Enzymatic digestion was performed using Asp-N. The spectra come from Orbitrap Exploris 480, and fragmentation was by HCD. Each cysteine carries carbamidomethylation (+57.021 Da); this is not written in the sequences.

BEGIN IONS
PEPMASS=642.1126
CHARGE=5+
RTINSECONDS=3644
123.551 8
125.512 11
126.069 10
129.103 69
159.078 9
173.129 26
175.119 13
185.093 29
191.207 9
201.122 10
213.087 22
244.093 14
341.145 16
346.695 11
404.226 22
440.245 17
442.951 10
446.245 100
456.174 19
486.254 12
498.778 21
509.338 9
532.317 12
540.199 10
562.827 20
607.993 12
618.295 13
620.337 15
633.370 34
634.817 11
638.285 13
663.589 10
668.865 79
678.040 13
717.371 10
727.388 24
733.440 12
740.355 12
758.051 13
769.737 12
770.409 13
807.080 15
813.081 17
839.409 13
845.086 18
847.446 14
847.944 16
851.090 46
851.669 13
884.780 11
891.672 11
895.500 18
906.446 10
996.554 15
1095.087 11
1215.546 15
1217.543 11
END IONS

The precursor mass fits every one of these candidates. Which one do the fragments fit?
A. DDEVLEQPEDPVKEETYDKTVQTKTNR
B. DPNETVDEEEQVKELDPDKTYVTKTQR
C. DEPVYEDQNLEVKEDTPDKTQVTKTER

B, peptide DPNETVDEEEQVKELDPDKTYVTKTQR. In terms of matched b and y ions, the counts are 1 for A, 17 for B and 1 for C.

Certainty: secure
Ions assigned: TV-CO internal 173.129; y1 175.119; a2 185.093; TV internal 201.122; b2 213.087; NE internal 244.093; PNE internal 341.145; y3 404.226; y11+++ 446.245; b4 456.174; KELD internal 486.254; y8++ 498.778; y4 532.317; b5-NH3 540.199; y9++ 562.827; y15+++ 607.993; y10++ 620.337; y5 633.370; b6-H2O 638.285; y11++ 668.865; y12-H2O++ 717.371; y19+++ 769.737; y14++ 847.446; y14++ isotope 847.944; y21+++ 851.090; y7 895.500; y8 996.554